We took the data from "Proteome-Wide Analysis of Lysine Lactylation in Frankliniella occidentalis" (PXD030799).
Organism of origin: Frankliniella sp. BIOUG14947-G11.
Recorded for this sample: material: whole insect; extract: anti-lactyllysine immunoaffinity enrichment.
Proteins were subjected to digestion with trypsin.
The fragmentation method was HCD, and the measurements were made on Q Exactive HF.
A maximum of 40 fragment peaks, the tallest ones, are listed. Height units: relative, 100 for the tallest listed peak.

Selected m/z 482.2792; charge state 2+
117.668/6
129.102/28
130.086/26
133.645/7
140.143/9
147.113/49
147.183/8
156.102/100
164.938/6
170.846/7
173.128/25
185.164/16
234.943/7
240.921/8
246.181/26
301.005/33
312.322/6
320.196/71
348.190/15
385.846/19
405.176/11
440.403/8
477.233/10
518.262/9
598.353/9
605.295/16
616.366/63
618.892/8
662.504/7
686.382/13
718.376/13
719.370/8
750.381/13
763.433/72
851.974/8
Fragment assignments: {"147.113": "y1", "246.181": "y2", "616.366": "y5", "763.433": "y6", "348.190": "b2", "477.233": "b3", "605.295": "b4", "718.376": "b5", "129.102": "y1-H2O", "130.086": "y1-NH3", "598.353": "y5-H2O", "173.128": "a1", "320.196": "a2", "405.176": "internal FEQ", "518.262": "internal FEQI"}
Rank 1: K(lac)FEQIVK
Match confidence: fairly confident, 90%
Modifications: lactylation on K1 | Molecular formula: C45H74N10O13 | Precursor mass error: +0.2 ppm | Explained intensity: 60% | Bond coverage: 6 of 6 | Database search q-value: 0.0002 | Measured neutral mass: 962.544 Da | Order not fixed by the main ion series: none